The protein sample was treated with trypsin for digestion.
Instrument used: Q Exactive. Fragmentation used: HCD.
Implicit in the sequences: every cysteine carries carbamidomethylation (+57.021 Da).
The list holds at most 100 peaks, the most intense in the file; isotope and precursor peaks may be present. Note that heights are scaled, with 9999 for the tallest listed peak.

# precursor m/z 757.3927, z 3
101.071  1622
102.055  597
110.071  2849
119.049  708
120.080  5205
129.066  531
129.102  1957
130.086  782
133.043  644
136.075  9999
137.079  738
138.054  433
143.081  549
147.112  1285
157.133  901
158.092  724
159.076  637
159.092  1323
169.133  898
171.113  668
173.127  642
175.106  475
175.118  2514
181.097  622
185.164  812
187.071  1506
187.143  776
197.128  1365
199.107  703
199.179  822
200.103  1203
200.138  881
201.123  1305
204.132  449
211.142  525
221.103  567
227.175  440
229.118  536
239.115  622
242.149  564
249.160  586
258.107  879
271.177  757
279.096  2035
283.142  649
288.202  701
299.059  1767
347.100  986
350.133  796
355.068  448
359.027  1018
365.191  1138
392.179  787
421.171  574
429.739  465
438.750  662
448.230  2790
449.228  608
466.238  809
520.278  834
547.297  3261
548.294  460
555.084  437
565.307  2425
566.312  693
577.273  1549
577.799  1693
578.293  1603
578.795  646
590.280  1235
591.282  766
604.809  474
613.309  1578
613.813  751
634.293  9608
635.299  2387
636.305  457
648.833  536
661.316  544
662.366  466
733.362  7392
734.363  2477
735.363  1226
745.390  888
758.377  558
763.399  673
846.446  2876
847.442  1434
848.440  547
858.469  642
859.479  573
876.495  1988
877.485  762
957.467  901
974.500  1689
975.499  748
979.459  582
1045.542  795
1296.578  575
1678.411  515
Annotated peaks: 175.118 = y1 +R; 288.202 = y2 +L; 448.230 = y3 +C; 577.273 = y4 +E; 634.293 = y5 +G; 733.362 = y6 +V; 846.446 = y7 +L; 974.500 = y8 +Q; 1045.542 = y9 +A; 365.191 = b3 +NLH; 466.238 = b4 +T; 565.307 = b5 +V; 662.366 = b6 +P; 763.399 = b7 +T; 876.495 = b8 +L; 438.750 = b8²⁺; 520.278 = b9²⁺ +Y; 577.799 = b10²⁺ +D; 613.309 = b11²⁺ +A; 648.833 = b12²⁺ +A; 158.092 = y1-NH3; 271.177 = y2-NH3; 957.467 = y8-NH3; 547.297 = b5-H2O; 745.390 = b7-H2O; 858.469 = b8-H2O; 429.739 = b8-H2O²⁺; 200.138 = a2; 143.081 = int(AA); 159.076 = int(DA-CO); 169.133 = int(VP-CO); 171.113 = int(PT-CO); 173.127 = int(TV-CO); 181.097 = int(PT-H2O); 187.071 = int(DA); 197.128 = int(VP); 199.107 = int(PT); 200.103 = int(AQ); 201.123 = int(TV); 221.103 = int(HT-H2O); 239.115 = int(HT); 242.149 = int(QL); 258.107 = int(DAA); 279.096 = int(YD); 347.100 = int(GEC); 350.133 = int(YDA); 392.179 = int(LYD); 421.171 = int(YDAA); 590.280 = int(PTLYD); 661.316 = int(PTLYDA); 101.071 = imm Q; 102.055 = imm E; 110.071 = imm H; 133.043 = imm C(cam); 136.075 = imm Y; 137.079 = imm Y iso1; 566.312 = b5 iso1; 591.282 = int(PTLYD) iso1; 613.813 = b11²⁺ iso1; 635.299 = y5 iso1; 636.305 = y5 iso2; 734.363 = y6 iso1; 735.363 = y6 iso2; 847.442 = y7 iso1; 848.440 = y7 iso2; 859.479 = b8-H2O iso1; 975.499 = y8 iso1
Putative peptide: NLHTVPTLYDAAQLVGECLR
Reliability: 0.99
Monoisotopic mass: 2269.1525 Da; Precursor error: +1.7 ppm; Backbone bonds with an ion: 17 of 19; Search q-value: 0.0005; Stretches of unproven order: N1-H3